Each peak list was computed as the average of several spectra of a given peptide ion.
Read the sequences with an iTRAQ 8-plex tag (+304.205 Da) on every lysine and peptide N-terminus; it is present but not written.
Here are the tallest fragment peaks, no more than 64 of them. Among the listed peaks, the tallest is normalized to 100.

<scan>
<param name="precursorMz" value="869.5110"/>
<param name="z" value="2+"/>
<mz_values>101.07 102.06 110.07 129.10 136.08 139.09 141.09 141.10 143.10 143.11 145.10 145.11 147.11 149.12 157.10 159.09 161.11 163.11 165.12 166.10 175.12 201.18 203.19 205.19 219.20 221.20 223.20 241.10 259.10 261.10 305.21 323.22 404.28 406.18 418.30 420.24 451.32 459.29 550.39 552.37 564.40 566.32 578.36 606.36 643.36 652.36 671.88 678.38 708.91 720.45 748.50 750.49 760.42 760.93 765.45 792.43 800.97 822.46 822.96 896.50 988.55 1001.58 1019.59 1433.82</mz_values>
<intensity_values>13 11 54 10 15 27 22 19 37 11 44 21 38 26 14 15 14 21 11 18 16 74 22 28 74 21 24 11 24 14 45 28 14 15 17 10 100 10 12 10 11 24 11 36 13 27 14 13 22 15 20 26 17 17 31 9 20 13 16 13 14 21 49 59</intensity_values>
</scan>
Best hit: PGFIPGDWIK (99%)
PTMs: only the fixed ones; Theoretical neutral mass: 1737.0075 Da; Explained intensity: 22%
Peak annotations: 451.32: y1+, 564.40: y2+, 750.49: y3+, 1019.59: y6+, 459.29: b2+, 606.36: b3+, 988.55: b7+, 1001.58: y6-H2O+, 578.36: a3+, 159.09: Imm-W, 305.21: tag ion

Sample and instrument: organism=Escherichia coli. Fragmented by HCD.